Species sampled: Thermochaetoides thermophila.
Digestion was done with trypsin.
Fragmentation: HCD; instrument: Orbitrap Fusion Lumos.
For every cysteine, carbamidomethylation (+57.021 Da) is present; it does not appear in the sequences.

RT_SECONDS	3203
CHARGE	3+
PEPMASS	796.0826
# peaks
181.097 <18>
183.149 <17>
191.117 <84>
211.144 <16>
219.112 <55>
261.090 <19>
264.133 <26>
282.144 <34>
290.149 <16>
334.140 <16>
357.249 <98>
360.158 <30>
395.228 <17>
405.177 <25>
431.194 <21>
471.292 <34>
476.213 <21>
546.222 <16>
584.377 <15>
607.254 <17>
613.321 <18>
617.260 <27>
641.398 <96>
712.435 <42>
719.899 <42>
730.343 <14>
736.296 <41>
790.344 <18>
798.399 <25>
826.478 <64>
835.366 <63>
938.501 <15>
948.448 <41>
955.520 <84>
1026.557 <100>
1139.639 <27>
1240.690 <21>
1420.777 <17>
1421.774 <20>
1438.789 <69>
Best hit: AFADAMEVIPTTLAENAGLNPIK
Confidence: 0.99
Precursor error: +0.4 ppm | Explained intensity: 87% | Backbone bonds with an ion: 18 of 22 | Protein match: T-complex protein 1 subunit delta (CTHT_0054460, G0SBR0) | Taxon: Chaetomium thermophilum
Assigned peaks: 183.149 internal IP-CO | 191.117 a2 | 211.144 internal IP | 219.112 b2 | 261.090 internal ME | 290.149 b3 | 334.140 internal FAD | 357.249 y3 | 360.158 internal MEV | 405.177 b4 | 431.194 internal AMEV | 471.292 y4 | 476.213 b5 | 584.377 y5 | 607.254 b6 | 613.321 internal PTTLAE | 641.398 y6 | 712.435 y7 | 719.899 y14^2 | 736.296 b7 | 826.478 y8 | 835.366 b8 | 938.501 y9-NH3 | 948.448 b9 | 955.520 y9 | 1026.557 y10 | 1139.639 y11 | 1240.690 y12 | 1420.777 y14-H2O | 1421.774 y14-NH3 | 1438.789 y14